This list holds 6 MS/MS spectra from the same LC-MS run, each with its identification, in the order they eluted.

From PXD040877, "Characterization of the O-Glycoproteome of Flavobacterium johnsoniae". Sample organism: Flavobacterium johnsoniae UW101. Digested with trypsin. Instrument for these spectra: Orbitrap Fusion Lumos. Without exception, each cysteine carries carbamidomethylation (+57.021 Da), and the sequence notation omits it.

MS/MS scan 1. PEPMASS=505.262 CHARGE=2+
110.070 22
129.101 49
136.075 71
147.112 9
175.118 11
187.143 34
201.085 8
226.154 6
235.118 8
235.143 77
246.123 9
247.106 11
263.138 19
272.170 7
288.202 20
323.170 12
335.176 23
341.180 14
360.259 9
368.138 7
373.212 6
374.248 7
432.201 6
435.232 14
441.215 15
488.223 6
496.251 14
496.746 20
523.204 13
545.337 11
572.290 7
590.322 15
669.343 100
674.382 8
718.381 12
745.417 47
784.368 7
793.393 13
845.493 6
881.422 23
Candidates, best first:
- KPDPHYPR - 99%
Peak labels: 175.118 -> y1; 272.170 -> y2; 435.232 -> y3; 572.290 -> y4; 669.343 -> y5; 335.176 -> y5^2; 784.368 -> y6; 881.422 -> y7; 441.215 -> y7^2; 226.154 -> b2; 341.180 -> b3; 323.170 -> b3-H2O; 496.251 -> precursor-H2O^2; 496.746 -> precursor-NH3^2; 235.118 -> int PH; 110.070 -> H immonium; 136.075 -> Y immonium

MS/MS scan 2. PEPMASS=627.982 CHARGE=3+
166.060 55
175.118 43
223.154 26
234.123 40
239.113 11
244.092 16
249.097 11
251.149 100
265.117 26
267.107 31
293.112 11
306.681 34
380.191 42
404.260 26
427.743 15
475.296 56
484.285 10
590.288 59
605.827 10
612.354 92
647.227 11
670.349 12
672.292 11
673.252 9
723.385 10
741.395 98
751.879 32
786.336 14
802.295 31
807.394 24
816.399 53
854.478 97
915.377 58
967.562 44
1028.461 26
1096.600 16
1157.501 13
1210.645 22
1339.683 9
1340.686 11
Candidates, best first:
- IHEYENELLEHATKR - 99%
Peak labels: 175.118 -> y1; 404.260 -> y3; 475.296 -> y4; 612.354 -> y5; 306.681 -> y5^2; 741.395 -> y6; 854.478 -> y7; 427.743 -> y7^2; 967.562 -> y8; 484.285 -> y8^2; 1096.600 -> y9; 1210.645 -> y10; 605.827 -> y10^2; 1339.683 -> y11; 670.349 -> y11^2; 751.879 -> y12^2; 816.399 -> y13^2; 590.288 -> y14^3; 251.149 -> b2; 380.191 -> b3; 672.292 -> b5; 786.336 -> b6; 915.377 -> b7; 1028.461 -> b8; 723.385 -> y6-H2O; 807.394 -> y13-H2O^2; 223.154 -> a2; 239.113 -> int HE-CO; 244.092 -> int EN; 249.097 -> int HE-H2O; 265.117 -> int EY-CO; 267.107 -> int HE; 293.112 -> int EY; 1340.686 -> y11 M+1

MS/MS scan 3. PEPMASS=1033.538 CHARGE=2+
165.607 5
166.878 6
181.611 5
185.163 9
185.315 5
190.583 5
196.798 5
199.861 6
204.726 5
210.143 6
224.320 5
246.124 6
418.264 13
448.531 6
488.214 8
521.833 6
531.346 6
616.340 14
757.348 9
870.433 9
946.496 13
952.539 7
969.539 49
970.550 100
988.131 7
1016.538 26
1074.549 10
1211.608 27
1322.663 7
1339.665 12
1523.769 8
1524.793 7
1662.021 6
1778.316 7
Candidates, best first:
- IVGCIAIQHQSKDEAQLR - 90%
Peak labels: 616.340 -> y5; 946.496 -> y8; 1074.549 -> y9; 1211.608 -> y10; 1339.665 -> y11; 185.163 -> a2

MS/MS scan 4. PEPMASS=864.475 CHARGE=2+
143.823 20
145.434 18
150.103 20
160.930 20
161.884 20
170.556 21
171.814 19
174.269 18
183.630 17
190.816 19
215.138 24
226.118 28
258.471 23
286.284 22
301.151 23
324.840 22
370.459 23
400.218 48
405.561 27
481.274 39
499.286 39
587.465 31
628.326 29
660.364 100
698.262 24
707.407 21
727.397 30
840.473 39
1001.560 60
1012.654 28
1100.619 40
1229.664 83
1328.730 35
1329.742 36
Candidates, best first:
- VGDKVEVLIDIREDK - 90%
Peak labels: 660.364 -> y5; 1001.560 -> y8; 1100.619 -> y9; 1229.664 -> y10; 1328.730 -> y11; 400.218 -> b4; 499.286 -> b5; 628.326 -> b6; 727.397 -> b7; 840.473 -> b8; 481.274 -> b5-H2O; 301.151 -> int GDK; 1329.742 -> y11 M+1

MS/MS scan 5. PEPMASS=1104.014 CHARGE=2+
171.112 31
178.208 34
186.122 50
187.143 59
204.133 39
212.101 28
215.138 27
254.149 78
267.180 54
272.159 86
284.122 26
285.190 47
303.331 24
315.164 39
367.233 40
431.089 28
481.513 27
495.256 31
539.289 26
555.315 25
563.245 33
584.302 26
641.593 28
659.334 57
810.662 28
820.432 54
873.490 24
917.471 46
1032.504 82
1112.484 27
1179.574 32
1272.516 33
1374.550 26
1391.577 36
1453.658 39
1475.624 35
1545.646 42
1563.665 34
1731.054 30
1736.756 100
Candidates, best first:
- GKVWPGECNFPDYTNPAVR - 90%
Peak labels: 820.432 -> y7; 1032.504 -> y9; 1179.574 -> y10; 1453.658 -> y12; 1736.756 -> y15; 186.122 -> b2; 285.190 -> b3; 539.289 -> y5-NH3; 267.180 -> b3-H2O; 284.122 -> int PGE

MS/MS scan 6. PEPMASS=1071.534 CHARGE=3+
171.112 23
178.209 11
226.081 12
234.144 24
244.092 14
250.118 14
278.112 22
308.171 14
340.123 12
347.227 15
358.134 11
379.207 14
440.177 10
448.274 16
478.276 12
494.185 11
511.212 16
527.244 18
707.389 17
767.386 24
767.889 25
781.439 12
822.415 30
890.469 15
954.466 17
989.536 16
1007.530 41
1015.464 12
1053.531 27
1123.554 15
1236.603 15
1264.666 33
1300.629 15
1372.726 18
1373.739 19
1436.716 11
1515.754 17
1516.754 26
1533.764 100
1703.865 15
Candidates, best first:
- GIENNVDSIM[+15.9949]IGHLAVPSLNDGKDTSATLSK - 90%
Peak labels: 234.144 -> y2; 347.227 -> y3; 448.274 -> y4; 707.389 -> y7; 822.415 -> y8; 1007.530 -> y10; 1236.603 -> y12; 1436.716 -> y14; 1533.764 -> y15; 767.386 -> y15^2; 1703.865 -> y17; 171.112 -> b2; 1515.754 -> y15-H2O; 511.212 -> b5-NH3; 226.081 -> int EN-H2O; 244.092 -> int EN; 308.171 -> int IGH; 340.123 -> int ENN-H2O; 358.134 -> int ENN; 379.207 -> int GHLA; 527.244 -> int PSLND; 767.889 -> y15^2 M+1; 1516.754 -> y15-H2O M+1